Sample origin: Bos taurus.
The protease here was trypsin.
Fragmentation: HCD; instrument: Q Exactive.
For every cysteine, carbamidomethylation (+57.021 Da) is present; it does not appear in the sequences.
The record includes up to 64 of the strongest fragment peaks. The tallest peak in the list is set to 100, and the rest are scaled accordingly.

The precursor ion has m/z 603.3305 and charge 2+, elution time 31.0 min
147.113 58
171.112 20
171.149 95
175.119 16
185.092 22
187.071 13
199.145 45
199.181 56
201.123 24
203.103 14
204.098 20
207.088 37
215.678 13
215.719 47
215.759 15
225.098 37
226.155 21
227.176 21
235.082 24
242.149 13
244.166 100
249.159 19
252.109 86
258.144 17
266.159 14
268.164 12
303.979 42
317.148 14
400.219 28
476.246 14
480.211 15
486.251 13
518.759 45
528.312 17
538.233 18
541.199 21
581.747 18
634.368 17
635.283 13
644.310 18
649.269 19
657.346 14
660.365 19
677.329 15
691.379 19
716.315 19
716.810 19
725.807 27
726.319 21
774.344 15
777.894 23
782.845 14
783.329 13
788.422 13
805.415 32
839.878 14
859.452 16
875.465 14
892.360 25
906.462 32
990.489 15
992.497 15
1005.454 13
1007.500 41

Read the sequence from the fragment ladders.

The precursor, m/z 603.3305 with charge state 2+, has neutral mass 1204.646 Da.

From the C-terminus, the y series, with water plus one proton (19.018) as its origin:
y2 204.098: +185.080 = possibly A + N, or G + Q (order not shown)
y4 400.219: +196.121 = possibly P + V (order not shown)
y5 528.312: +128.093 = K
y6 691.379: +163.067 = Y
y7 805.415: +114.036 = N
y8 906.462: +101.047 = T
y9 1007.500: +101.038 = T
Spacing between the final y ion and MH+: 198.15 = a gap consistent with V + V

These singly charged ions give only part of the sequence: [gap 198.15]TTNYK[gap 196.121][gap 185.080].

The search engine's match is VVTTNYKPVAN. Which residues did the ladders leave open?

198.15 = VV (calculated 198.137)
196.121 = PV (calculated 196.121)
185.080 = AN (calculated 185.080)
The peptide's calculated mass is 1204.645 Da.

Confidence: 99%
Fragment annotation: 171.149 = a2; 187.071 = y2-NH3; 199.145 = b2; 204.098 = y2; 268.164 = internal PVA; 400.219 = y4; 480.211 = internal TTNY; 528.312 = y5; 691.379 = y6; 788.422 = b7-H2O; 805.415 = y7; 906.462 = y8; 990.489 = y9-NH3; 1007.500 = y9